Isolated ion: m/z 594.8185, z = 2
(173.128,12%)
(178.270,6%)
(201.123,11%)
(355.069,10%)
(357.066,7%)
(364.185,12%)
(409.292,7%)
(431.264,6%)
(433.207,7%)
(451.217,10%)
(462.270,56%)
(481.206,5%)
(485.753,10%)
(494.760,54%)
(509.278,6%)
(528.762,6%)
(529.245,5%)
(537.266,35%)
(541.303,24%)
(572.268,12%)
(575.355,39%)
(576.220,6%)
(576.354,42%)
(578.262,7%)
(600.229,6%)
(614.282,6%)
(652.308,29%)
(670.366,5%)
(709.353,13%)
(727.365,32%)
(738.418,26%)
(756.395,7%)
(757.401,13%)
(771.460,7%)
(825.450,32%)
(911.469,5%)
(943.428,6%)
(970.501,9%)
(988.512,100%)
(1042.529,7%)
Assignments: {"y4": 462.270, "y5 +L": 575.355, "y6 +Y": 738.418, "y7 +S": 825.450, "y8 +Y": 988.512, "y8++": 494.760, "b2 +SI": 201.123, "b3 +Y": 364.185, "b4 +S": 451.217, "b5 +Y": 614.282, "b6 +L": 727.365, "b9 +PAF": 1042.529, "y8-H2O": 970.501, "y8-H2O++": 485.753, "b4-H2O": 433.207, "b6-H2O": 709.353, "a2": 173.128}
Hits: {"SIYSYLPAFK": "confident"}
Cleavages seen: 6 of 9

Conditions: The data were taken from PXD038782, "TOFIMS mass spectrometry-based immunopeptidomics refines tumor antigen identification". Species: Homo sapiens. Recorded for this sample: extract: HLA ligand immunoaffinity purification; method: Orbitrap Fusion Lumos DDA. Proteolytic digestion was not part of the sample preparation. Peptide fragmentation: CID.